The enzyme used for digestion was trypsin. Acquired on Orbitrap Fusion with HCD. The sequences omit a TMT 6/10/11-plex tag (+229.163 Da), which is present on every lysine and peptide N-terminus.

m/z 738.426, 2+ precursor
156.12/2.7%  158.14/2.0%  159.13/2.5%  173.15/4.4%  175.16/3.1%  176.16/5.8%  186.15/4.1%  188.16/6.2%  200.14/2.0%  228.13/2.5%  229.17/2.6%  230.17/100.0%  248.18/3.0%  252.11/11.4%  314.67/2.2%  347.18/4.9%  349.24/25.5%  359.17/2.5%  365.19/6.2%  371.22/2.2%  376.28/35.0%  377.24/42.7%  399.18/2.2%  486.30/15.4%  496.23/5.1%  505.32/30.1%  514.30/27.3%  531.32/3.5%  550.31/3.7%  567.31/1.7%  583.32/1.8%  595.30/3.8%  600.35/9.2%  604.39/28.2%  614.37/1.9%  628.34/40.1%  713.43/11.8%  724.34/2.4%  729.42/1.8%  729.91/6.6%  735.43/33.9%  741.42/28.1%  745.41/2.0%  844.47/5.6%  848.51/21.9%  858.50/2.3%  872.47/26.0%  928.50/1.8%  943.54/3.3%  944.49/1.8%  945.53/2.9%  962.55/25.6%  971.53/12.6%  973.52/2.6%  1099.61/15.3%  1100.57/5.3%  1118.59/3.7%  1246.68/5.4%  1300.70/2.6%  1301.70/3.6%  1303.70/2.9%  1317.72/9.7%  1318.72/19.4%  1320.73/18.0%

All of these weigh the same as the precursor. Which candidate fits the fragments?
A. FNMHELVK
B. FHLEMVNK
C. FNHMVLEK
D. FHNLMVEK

D fits best. Number of matched b and y ions: 5 for A, 7 for B, 9 for C and 16 for D.

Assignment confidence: confident
Matched peaks: 230.17 (whole tag) | 377.24 (b1) | 628.34 (b3) | 376.28 (y1) | 735.43 (y4) | 505.32 (y2) | 604.39 (y3) | 741.42 (b4) | 514.30 (b2) | 872.47 (b5) | 962.55 (y6) | 349.24 (a1) | 848.51 (y5) | 486.30 (a2) | 1099.61 (y7) | 971.53 (b6) | 713.43 (a4) | 252.11 (int(HN)) | 600.35 (a3) | 729.91 (parent-17^2) | 365.19 (int(HNL)) | 844.47 (a5) | 1100.57 (b7) | 496.23 (int(HNLM)) | 550.31 (y7^2) | 943.54 (a6) | 945.53 (y6-17) | 359.17 (int(NLM)) | 228.13 (int(NL)) | 371.22 (b4^2) | 200.14 (int(NL-28)) | 729.42 (parent-18^2)